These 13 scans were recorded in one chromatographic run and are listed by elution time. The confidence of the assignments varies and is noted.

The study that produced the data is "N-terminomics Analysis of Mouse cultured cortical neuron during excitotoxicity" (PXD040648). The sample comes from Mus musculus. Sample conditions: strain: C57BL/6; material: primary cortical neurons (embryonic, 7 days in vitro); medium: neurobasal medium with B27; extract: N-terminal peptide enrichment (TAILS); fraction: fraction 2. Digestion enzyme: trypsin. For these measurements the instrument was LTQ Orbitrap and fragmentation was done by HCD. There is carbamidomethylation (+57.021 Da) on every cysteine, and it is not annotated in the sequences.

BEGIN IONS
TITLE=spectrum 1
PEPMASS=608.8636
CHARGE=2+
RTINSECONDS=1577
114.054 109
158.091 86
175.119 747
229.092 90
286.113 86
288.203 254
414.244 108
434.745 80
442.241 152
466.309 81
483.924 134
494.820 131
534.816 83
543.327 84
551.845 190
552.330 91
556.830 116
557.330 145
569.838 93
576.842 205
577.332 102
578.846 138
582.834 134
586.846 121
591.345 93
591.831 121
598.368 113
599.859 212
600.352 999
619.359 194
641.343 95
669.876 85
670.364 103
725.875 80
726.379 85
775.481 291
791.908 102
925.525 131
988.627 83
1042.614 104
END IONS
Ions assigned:
175.119	y1 +R
619.359	y5
775.481	y6 +K(me2)
466.309	y7++ +K(me2)
988.627	y8 +G
494.820	y8++
551.845	y9++ +N
229.092	b2 +NN
286.113	b3 +G
442.241	b4 +K(me2)
598.368	b5 +K(me2)
1042.614	b9
158.091	y1-NH3
543.327	y9-NH3++
925.525	b8-H2O
414.244	a4
599.859	p-H2O++
600.352	p-NH3++
Best match: NNGK(me2)K(me2)LMTVR (fairly high)

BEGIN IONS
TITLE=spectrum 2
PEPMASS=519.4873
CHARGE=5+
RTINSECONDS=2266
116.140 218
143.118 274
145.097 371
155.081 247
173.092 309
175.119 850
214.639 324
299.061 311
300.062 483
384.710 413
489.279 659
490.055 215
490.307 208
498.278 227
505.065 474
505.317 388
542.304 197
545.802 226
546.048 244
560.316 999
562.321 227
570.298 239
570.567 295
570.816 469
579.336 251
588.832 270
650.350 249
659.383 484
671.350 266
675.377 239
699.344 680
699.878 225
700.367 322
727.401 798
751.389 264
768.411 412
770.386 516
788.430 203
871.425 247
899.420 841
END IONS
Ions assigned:
175.119	y1 +R
214.639	y3++ +RP
671.350	y6 +AGD
768.411	y7 +P
384.710	y7++
727.401	y21+++
173.092	b2 +AT
751.389	y7-NH3
155.081	b2-H2O
145.097	a2
Best match: ATAAVGTGTK(me2)K(me2)NPSEGVSLPAGDRPR (very low)

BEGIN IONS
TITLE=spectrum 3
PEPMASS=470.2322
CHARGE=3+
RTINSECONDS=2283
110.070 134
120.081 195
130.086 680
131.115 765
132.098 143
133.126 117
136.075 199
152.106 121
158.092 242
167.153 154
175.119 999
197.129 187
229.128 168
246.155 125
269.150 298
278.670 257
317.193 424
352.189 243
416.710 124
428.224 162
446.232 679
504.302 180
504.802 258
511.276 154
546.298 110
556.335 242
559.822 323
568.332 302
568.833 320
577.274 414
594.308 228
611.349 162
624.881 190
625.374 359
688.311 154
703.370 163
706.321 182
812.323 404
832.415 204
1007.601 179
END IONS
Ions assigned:
175.119	y1 +R
246.155	y2 +A
317.193	y3 +A
446.232	y4 +E
577.274	y5 +M
706.321	y6 +E
556.335	b4
278.670	b4++
703.370	b5 +M(ox)
352.189	b5++
832.415	b6 +E
416.710	b6++
158.092	y1-NH3
229.128	y2-NH3
428.224	y4-H2O
688.311	y6-H2O
130.086	a1
546.298	internal-K(me2)LEM(ox)
Best match: (me2)-EK(me2)LEM(ox)EMEAAR (fairly high)

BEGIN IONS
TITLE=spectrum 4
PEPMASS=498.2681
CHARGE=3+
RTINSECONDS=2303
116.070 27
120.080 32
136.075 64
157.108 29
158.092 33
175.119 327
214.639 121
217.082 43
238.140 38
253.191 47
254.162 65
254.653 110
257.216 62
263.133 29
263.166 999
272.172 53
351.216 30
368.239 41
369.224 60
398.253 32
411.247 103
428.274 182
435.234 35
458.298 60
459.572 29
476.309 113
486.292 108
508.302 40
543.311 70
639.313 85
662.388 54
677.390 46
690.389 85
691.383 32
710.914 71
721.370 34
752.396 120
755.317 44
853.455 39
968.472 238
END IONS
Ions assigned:
175.119	y1 +R
428.274	y3 +PR
214.639	y3++
263.166	y4++ +P
217.082	b2 +SE
486.292	b4 +IK(me2)
543.311	b5 +G
690.389	b6 +F
853.455	b7 +Y
968.472	b8 +D
157.108	y1-H2O
158.092	y1-NH3
411.247	y3-NH3
508.302	y4-NH3
254.653	y4-NH3++
458.298	a4
662.388	a6
254.162	internal-PR
351.216	internal-PPR
120.080	imm. F
136.075	imm. Y
Best match: SEIK(me2)GFYDPPRR (fairly high)

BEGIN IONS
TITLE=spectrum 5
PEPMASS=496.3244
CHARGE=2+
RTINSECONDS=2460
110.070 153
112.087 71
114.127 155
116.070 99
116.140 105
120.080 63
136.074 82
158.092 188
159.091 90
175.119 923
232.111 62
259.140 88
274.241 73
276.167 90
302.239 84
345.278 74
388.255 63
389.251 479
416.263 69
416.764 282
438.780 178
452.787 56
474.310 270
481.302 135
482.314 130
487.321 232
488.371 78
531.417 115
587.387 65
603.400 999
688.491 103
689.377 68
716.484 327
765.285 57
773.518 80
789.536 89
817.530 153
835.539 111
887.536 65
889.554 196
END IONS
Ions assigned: nothing assigned
Best match: no confident match

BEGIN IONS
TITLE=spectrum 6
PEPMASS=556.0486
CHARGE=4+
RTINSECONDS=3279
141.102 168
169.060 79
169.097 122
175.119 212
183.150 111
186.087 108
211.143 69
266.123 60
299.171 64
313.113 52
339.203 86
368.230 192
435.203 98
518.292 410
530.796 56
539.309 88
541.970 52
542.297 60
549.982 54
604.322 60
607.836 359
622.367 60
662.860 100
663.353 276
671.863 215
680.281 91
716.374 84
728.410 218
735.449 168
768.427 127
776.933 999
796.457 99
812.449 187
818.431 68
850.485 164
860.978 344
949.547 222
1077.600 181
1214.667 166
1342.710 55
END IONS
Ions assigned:
175.119	y1 +R
622.367	y4 +YQK(me2)
735.449	y5 +I
368.230	y5++
850.485	y6 +D
949.547	y7 +V
1077.600	y8 +Q
539.309	y8++
1214.667	y9 +H
607.836	y9++
1342.710	y10 +Q
671.863	y10++
728.410	y11++ +L
776.933	y12++ +P
518.292	y12+++
812.449	y13++ +A
541.970	y13+++
860.978	y14++ +P
299.171	b3 +LGQ
530.796	y8-NH3++
662.860	y10-H2O++
663.353	y10-NH3++
768.427	y12-NH3++
141.102	internal-PA-CO
169.097	internal-PA
183.150	internal-PL-CO
186.087	internal-GQ
211.143	internal-PL
266.123	internal-QH
339.203	internal-PLQ
604.322	internal-PLQHQ
Best match: LGQSDPAPLQHQVDIYQK(me2)R (fairly high)

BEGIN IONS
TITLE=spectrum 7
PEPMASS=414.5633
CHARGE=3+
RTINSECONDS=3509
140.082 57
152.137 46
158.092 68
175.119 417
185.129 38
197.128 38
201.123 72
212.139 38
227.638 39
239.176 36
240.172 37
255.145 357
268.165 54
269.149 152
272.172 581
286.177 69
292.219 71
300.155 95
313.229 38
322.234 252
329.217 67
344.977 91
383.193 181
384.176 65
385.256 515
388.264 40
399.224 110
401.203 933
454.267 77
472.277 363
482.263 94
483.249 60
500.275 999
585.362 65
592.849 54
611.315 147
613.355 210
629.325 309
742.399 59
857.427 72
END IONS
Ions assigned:
175.119	y1 +R
272.172	y2 +P
385.256	y3 +I
629.325	y5 +ED
286.177	b2 +EK(me2)
401.203	b3 +D
500.275	b4 +V
613.355	b5 +L
742.399	b6 +E
857.427	b7 +D
158.092	y1-NH3
255.145	y2-NH3
611.315	y5-H2O
268.165	b2-H2O
269.149	b2-NH3
383.193	b3-H2O
384.176	b3-NH3
482.263	b4-H2O
483.249	b4-NH3
472.277	a4
585.362	a5
Best match: EK(me2)DVLEDIPR (fairly high)

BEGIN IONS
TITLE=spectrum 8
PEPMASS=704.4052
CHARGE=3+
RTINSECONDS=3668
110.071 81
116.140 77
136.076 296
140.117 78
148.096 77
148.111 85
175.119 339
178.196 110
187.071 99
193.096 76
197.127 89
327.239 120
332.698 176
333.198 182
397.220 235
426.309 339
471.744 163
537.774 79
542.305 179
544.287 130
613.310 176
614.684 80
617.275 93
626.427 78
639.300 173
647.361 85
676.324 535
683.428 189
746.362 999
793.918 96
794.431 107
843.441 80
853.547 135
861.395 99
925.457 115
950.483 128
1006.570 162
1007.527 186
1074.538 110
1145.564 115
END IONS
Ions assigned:
175.119	y1 +R
746.362	y6
861.395	y7 +D
1074.538	y9 +GK(me2)
537.774	y9++
1145.564	y10 +A
793.918	y15++
843.441	y16++ +V
614.684	y17+++ +K(me2)
1006.570	y19++ +GI
426.309	b4
626.427	b6 +VT
853.547	b9 +VAG
683.428	b14++
197.127	internal-PV
327.239	internal-GIK(me2)
Best match: (me2)-AGIK(me2)VTVAGLAGK(me2)DPVQCSR (fairly high)

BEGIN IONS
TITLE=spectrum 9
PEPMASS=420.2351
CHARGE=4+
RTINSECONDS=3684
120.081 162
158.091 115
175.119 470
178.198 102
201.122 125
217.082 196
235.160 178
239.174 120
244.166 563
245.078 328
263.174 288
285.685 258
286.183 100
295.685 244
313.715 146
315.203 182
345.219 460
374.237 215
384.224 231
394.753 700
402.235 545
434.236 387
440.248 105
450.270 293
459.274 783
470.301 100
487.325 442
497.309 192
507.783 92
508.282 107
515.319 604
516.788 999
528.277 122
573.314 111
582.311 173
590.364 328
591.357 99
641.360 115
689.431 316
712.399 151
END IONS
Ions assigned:
175.119	y1 +R
434.236	y4 +ATS
590.364	y5 +K(me2)
295.685	y5++
689.431	y6 +V
345.219	y6++
394.753	y7++ +V
459.274	y8++ +E
516.788	y9++ +D
582.311	y10++ +M
315.203	b3 +GTK(me2)
402.235	b4 +S
515.319	b5 +L
158.091	y1-NH3
450.270	y8-H2O++
507.783	y9-H2O++
384.224	b4-H2O
497.309	b5-H2O
374.237	a4
487.325	a5
201.122	internal-SL
217.082	internal-DE-CO
244.166	internal-K(me2)S
245.078	internal-DE
508.282	y9-H2O++ iso1
Best match: GTK(me2)SLMDEVVK(me2)ATSR (fairly high)

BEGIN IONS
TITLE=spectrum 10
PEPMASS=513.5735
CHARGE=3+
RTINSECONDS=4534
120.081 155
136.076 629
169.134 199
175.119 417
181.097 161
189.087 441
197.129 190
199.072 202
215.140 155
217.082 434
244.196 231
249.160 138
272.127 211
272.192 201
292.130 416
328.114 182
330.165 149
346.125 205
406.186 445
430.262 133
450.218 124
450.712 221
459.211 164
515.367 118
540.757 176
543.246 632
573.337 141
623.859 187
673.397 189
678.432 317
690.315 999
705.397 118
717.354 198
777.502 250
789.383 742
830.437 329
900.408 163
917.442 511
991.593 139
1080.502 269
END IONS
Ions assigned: nothing assigned
Best match: none found

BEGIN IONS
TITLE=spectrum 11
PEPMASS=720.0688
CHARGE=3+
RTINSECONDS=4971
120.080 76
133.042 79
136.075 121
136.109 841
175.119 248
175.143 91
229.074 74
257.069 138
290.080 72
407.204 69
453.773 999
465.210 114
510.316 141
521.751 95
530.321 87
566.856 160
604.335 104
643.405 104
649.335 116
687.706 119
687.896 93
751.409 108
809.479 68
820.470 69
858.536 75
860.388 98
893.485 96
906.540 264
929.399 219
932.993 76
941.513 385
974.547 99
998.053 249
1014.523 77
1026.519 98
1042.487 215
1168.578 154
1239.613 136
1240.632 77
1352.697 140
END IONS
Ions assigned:
175.119	y1 +R
604.335	y6
751.409	y7 +F
1168.578	y11
1239.613	y12 +A
1352.697	y13 +L
941.513	y18++
998.053	y19++ +L
932.993	y18-NH3++
136.109	a1
530.321	internal-PNTGK(me2+4)
643.405	internal-PNTGK(me2+4)L
120.080	imm. F
133.042	imm. C(cam)
Best match: (me2+4)-MLPNTGK(me2+4)LAGCTVFITGASR (low)

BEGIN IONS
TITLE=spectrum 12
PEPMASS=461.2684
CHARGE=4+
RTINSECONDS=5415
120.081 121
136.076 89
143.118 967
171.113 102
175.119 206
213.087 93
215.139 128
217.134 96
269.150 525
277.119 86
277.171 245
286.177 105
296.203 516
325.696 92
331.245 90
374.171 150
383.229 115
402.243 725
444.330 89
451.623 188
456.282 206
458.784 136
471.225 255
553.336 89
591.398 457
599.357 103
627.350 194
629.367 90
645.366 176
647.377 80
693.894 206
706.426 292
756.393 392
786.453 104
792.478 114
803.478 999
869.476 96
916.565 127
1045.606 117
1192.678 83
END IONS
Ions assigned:
175.119	y1 +R
331.245	y2 +K(me2)
444.330	y3 +I
591.398	y4 +F
296.203	y4++
706.426	y5 +D
803.478	y6 +P
402.243	y6++
916.565	y7 +L
458.784	y7++
1045.606	y8 +E
1192.678	y9 +F
645.366	y10++ +P
693.894	y11++ +P
171.113	b2 +GI
456.282	b4 +EK(me2)
553.336	b5 +P
277.171	b5++
325.696	b6++ +P
786.453	y6-NH3
143.118	a2
213.087	internal-PD
277.119	internal-FE
286.177	internal-EK(me2)
374.171	internal-PFE
383.229	internal-EK(me2)P
471.225	internal-PPFE
629.367	internal-PDFIK(me2)
120.081	imm. F
Best match: GIEK(me2)PPFELPDFIK(me2)R (fairly high)

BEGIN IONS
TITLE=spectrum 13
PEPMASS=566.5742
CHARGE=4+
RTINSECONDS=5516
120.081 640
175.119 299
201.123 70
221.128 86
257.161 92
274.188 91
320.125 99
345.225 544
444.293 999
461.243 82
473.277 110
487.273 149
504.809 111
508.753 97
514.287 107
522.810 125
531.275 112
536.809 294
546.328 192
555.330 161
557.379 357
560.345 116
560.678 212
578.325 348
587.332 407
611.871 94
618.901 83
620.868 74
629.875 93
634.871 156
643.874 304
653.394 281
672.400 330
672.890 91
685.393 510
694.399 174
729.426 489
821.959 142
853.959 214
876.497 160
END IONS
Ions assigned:
175.119	y1 +R
274.188	y2 +V
345.225	y3 +A
444.293	y4 +V
557.379	y5 +I
672.400	y6 +D
729.426	y7 +G
876.497	y8 +F
514.287	b4
487.273	b8++
536.809	b9++ +V
587.332	b10++ +T
643.874	b11++ +L
694.399	b12++ +T
853.959	b15++ +FGD
257.161	y2-NH3
578.325	b10-H2O++
634.871	b11-H2O++
685.393	b12-H2O++
201.123	internal-VT
320.125	internal-FGD
120.081	imm. F
Best match: EIK(me2)DGK(me2)M(ox)VVTLTFGDIVAVR (fairly high)